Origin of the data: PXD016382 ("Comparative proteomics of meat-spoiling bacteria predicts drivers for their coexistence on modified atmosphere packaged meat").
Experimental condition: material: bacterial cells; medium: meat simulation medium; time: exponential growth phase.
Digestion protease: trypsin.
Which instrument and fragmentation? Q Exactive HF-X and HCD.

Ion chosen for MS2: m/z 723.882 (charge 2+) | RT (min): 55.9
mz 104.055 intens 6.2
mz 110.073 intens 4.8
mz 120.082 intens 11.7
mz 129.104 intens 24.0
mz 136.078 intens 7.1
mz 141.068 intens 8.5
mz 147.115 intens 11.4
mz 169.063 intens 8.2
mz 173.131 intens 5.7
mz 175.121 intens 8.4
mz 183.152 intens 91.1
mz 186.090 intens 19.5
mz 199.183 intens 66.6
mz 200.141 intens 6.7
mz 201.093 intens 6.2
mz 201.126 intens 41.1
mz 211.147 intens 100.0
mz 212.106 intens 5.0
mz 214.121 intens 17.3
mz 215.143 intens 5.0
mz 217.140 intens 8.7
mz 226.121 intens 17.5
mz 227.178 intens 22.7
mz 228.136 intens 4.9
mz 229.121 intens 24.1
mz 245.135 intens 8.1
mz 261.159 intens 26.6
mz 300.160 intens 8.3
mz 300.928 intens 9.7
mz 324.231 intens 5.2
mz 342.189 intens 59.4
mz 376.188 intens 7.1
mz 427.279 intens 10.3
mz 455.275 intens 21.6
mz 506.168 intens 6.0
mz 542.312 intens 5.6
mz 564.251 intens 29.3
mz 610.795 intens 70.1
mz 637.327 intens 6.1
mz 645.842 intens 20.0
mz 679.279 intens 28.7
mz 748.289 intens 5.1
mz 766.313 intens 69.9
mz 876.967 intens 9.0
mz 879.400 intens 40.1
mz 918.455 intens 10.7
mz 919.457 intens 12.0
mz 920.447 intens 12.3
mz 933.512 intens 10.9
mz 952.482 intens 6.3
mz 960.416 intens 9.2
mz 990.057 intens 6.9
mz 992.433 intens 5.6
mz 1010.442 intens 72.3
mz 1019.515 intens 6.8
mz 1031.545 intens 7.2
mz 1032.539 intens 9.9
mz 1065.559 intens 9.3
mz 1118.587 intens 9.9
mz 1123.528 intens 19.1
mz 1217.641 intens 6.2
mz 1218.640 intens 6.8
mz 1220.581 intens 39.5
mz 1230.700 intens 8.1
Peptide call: LIPLMISN(deam)GMDNK
Estimated confidence: 99%
Modified residues: deamidation on N8
Formula: C62H107N15O20S2
Share of listed intensity explained: 71%
Bonds covered: 10 of 12
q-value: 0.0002
Species: Carnobacterium maltaromaticum
Observed mass: 1445.749 Da
Peaks accounted for:
mz 104.055 intens 6.2 <immonium M>
mz 110.073 intens 4.8 <unknown>
mz 120.082 intens 11.7 <unknown>
mz 129.104 intens 24.0 <y1-H2O>
mz 136.078 intens 7.1 <unknown>
mz 141.068 intens 8.5 <unknown>
mz 147.115 intens 11.4 <y1>
mz 169.063 intens 8.2 <unknown>
mz 173.131 intens 5.7 <internal IS-CO>
mz 175.121 intens 8.4 <unknown>
mz 183.152 intens 91.1 <internal IP-CO>
mz 186.090 intens 19.5 <unknown>
mz 199.183 intens 66.6 <a2>
mz 200.141 intens 6.7 <unknown>
mz 201.093 intens 6.2 <unknown>
mz 201.126 intens 41.1 <internal IS>
mz 211.147 intens 100.0 <internal IP>
mz 212.106 intens 5.0 <unknown>
mz 214.121 intens 17.3 <unknown>
mz 215.143 intens 5.0 <unknown>
mz 217.140 intens 8.7 <internal LM-CO>
mz 226.121 intens 17.5 <unknown>
mz 227.178 intens 22.7 <b2>
mz 228.136 intens 4.9 <unknown>
mz 229.121 intens 24.1 <unknown>
mz 245.135 intens 8.1 <internal LM>
mz 261.159 intens 26.6 <y2>
mz 300.160 intens 8.3 <unknown>
mz 300.928 intens 9.7 <unknown>
mz 324.231 intens 5.2 <b3>
mz 342.189 intens 59.4 <internal PLM>
mz 376.188 intens 7.1 <y3>
mz 427.279 intens 10.3 <unknown>
mz 455.275 intens 21.6 <internal IPLM>
mz 506.168 intens 6.0 <unknown>
mz 542.312 intens 5.6 <unknown>
mz 564.251 intens 29.3 <y5>
mz 610.795 intens 70.1 <y11^2>
mz 637.327 intens 6.1 <unknown>
mz 645.842 intens 20.0 <unknown>
mz 679.279 intens 28.7 <y6>
mz 748.289 intens 5.1 <unknown>
mz 766.313 intens 69.9 <y7>
mz 876.967 intens 9.0 <unknown>
mz 879.400 intens 40.1 <y8>
mz 918.455 intens 10.7 <unknown>
mz 919.457 intens 12.0 <unknown>
mz 920.447 intens 12.3 <unknown>
mz 933.512 intens 10.9 <unknown>
mz 952.482 intens 6.3 <unknown>
mz 960.416 intens 9.2 <unknown>
mz 990.057 intens 6.9 <unknown>
mz 992.433 intens 5.6 <y9-H2O>
mz 1010.442 intens 72.3 <y9>
mz 1019.515 intens 6.8 <unknown>
mz 1031.545 intens 7.2 <unknown>
mz 1032.539 intens 9.9 <unknown>
mz 1065.559 intens 9.3 <unknown>
mz 1118.587 intens 9.9 <unknown>
mz 1123.528 intens 19.1 <y10>
mz 1217.641 intens 6.2 <unknown>
mz 1218.640 intens 6.8 <unknown>
mz 1220.581 intens 39.5 <y11>
mz 1230.700 intens 8.1 <unknown>